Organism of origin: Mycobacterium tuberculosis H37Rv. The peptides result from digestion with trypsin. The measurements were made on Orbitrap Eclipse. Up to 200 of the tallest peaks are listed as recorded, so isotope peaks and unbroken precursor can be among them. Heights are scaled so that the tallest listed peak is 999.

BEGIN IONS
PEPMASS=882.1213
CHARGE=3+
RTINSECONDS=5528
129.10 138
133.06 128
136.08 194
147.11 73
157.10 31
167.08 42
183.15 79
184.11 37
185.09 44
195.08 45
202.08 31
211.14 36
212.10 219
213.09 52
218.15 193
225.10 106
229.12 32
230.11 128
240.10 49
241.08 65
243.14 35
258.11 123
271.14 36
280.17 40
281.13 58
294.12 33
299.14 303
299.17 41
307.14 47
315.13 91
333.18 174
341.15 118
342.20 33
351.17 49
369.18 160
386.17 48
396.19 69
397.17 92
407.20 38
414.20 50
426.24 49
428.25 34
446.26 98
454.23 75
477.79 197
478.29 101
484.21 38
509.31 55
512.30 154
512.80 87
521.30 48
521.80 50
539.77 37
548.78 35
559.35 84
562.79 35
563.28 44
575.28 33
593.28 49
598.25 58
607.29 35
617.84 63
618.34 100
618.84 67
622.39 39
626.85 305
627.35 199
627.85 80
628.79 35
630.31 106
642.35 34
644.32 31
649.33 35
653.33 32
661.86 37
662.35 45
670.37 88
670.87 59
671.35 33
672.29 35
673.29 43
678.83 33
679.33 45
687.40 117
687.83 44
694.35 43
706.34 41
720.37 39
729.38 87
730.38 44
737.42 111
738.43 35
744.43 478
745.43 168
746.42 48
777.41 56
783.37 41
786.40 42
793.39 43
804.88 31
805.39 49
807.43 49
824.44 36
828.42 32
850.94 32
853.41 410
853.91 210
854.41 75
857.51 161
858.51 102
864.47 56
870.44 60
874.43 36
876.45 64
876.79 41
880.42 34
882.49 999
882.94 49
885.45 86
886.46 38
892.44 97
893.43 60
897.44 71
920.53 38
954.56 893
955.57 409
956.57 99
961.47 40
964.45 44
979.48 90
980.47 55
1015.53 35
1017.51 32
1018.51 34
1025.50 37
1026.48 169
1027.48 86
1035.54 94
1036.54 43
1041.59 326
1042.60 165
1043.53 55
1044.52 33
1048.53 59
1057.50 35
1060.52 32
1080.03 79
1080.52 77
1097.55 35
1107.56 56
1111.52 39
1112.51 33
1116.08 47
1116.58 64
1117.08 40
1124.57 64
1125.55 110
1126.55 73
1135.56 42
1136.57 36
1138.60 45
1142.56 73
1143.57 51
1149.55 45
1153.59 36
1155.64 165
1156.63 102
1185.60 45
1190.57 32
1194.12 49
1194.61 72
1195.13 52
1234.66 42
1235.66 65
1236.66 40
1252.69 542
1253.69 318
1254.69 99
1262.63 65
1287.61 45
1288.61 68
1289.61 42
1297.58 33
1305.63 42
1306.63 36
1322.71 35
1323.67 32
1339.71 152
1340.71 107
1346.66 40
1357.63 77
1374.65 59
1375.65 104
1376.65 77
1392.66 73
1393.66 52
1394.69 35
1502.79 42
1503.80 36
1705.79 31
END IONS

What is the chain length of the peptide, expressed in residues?
26 amino acid residues.

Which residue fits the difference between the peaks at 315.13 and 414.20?
Observed 99.07, residue mass 99.07, matched to valine (V).

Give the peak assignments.
147.11 is y1 +K, 218.15 is y2 +A, 333.18 is y3 +D, 446.26 is y4 +I, 559.35 is y5 +L, 687.40 is y7 +GA, 744.43 is y8 +G, 857.51 is y9 +L, 954.56 is y10 +P, 477.79 is y10^2, 1041.59 is y11 +S, 521.30 is y11^2, 1155.64 is y12 +N, 1252.69 is y13 +P, 626.85 is y13^2, 1339.71 is y14 +S, 670.37 is y14^2, 1502.79 is y15 +Y, 1116.08 is y22^2, 777.41 is y23^3 +V, 1194.12 is y24^2 +G, 258.11 is b2 +QE, 315.13 is b3 +G, 414.20 is b4 +V, 1142.56 is b11, 1305.63 is b12 +Y, 1392.66 is b13 +S, 979.48 is b19^2, 129.10 is y1-H2O, 428.25 is y4-H2O, 512.30 is y11-H2O^2, 1138.60 is y12-NH3, 1234.66 is y13-H2O, 1235.66 is y13-NH3, 617.84 is y13-H2O^2, 618.34 is y13-NH3^2, 1322.71 is y14-NH3, 661.86 is y14-NH3^2, 1107.56 is y22-NH3^2, 240.10 is b2-H2O, 241.08 is b2-NH3, 396.19 is b4-H2O, 397.17 is b4-NH3, 484.21 is b5-NH3, 598.25 is b6-H2O, 783.37 is b8-H2O, 897.44 is b9-NH3, 1025.50 is b10-H2O, 1026.48 is b10-NH3, 1124.57 is b11-H2O, 1125.55 is b11-NH3, 562.79 is b11-H2O^2, 563.28 is b11-NH3^2, 1287.61 is b12-H2O, 1288.61 is b12-NH3, 644.32 is b12-H2O^2, 1374.65 is b13-H2O, 1375.65 is b13-NH3, 687.83 is b13-H2O^2, 793.39 is b15-H2O^2, 230.11 is a2, 876.45 is parent-NH3^3, 157.10 is int(GV), 167.08 is int(SP-H2O), 183.15 is int(PL-CO), 184.11 is int(PN-CO), 185.09 is int(SP), 202.08 is int(NS), 211.14 is int(PL), 212.10 is int(PN), 229.12 is int(EV), 243.14 is int(LE), 281.13 is int(SPN-H2O), 299.14 is int(SPN), 299.17 is int(LGGA), 342.20 is int(LEV), 386.17 is int(SPNS), 509.31 is int(PLGGAL), 136.08 is Y immonium, 478.29 is y10^2 13C, 512.80 is y11-H2O^2 13C, 521.80 is y11^2 13C, 618.84 is y13-NH3^2 13C, 627.35 is y13^2 13C, 627.85 is y13^2 13C2, 662.35 is y14-NH3^2 13C, 670.87 is y14^2 13C, 745.43 is y8 13C, 876.79 is parent-NH3^3 13C, 955.57 is y10 13C, 956.57 is y10 13C2, 1027.48 is b10-NH3 13C, 1042.60 is y11 13C, 1116.58 is y22^2 13C, 1117.08 is y22^2 13C2, 1126.55 is b11-NH3 13C, 1143.57 is b11 13C, 1156.63 is y12 13C, 1194.61 is y24^2 13C, 1236.66 is y13-NH3 13C, 1253.69 is y13 13C, 1254.69 is y13 13C2, 1289.61 is b12-NH3 13C, 1306.63 is b12 13C, 1340.71 is y14 13C, 1376.65 is b13-NH3 13C, 1393.66 is b13 13C, 1503.80 is y15 13C

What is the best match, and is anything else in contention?
QEGVSDGKLEVYSPNSPLGGALIDAK, 0.99